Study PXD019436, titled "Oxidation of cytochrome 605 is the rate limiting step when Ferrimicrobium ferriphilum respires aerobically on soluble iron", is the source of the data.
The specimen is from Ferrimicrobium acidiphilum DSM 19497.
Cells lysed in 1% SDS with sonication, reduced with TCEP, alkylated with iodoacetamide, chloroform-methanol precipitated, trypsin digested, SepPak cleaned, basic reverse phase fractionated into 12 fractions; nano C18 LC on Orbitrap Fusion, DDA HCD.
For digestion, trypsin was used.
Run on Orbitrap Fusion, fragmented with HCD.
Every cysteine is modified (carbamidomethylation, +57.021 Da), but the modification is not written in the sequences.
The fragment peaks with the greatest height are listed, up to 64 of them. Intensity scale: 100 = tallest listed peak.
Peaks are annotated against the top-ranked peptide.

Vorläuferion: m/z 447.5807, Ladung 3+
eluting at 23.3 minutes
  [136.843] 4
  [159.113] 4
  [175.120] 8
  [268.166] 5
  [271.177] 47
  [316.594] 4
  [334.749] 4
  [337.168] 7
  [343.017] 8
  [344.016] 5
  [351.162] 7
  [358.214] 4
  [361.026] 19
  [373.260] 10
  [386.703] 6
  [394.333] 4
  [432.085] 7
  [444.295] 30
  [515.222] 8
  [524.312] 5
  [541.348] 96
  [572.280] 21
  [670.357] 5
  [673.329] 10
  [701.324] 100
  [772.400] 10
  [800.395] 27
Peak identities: 175.120 is y1, 373.260 is y3, 444.295 is y4, 541.348 is y5, 271.177 is y5++, 572.280 is b5, 701.324 is b6, 351.162 is b6++, 800.395 is b7, 159.113 is a2, 673.329 is a6, 772.400 is a7, 268.166 is int VPA, 515.222 is int RNDE
Possible peptides:
- SVRNDEVPAVVR | 99%
Monoisotopic mass: 1339.7208 Da
Share of listed intensity explained: 82%
Backbone bonds with an ion: 6 of 11
Protein: Magnesium-chelatase 38 kDa subunit (bchI1, A0A0D8FSZ9)
Organism: Ferrimicrobium acidiphilum
Residues the ladder does not order: S1-D5